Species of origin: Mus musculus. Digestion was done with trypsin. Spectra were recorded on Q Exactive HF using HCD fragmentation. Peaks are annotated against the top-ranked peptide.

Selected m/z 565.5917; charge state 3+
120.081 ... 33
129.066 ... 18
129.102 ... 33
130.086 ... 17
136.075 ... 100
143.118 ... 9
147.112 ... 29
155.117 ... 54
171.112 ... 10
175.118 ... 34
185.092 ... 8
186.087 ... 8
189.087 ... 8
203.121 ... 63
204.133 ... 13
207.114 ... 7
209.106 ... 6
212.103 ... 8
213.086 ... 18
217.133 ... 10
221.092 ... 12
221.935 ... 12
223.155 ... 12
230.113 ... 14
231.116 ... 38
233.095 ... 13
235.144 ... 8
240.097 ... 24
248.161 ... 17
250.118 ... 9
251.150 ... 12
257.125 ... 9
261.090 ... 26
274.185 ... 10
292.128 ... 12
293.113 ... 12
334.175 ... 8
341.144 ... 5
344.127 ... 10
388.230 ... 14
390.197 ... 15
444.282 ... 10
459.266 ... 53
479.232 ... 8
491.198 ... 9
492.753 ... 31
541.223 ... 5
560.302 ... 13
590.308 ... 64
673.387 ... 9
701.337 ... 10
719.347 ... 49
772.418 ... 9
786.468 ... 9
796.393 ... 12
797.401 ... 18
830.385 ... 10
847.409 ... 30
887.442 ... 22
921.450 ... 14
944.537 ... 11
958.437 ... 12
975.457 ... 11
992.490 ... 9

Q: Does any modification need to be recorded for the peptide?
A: No, none to report.

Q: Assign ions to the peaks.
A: 175.118 y1, 203.121 a2, 231.116 b2, 274.185 y2, 388.230 y3, 459.266 y4, 479.232 y8-18(2+), 491.198 b4, 590.308 y5, 701.337 y6-18, 719.347 y6, 830.385 y7-17, 847.409 y7, 958.437 y8-17, 975.457 y8

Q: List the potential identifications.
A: VMMETQQQEMANVR
Conf.: secure
Other possibilities: none found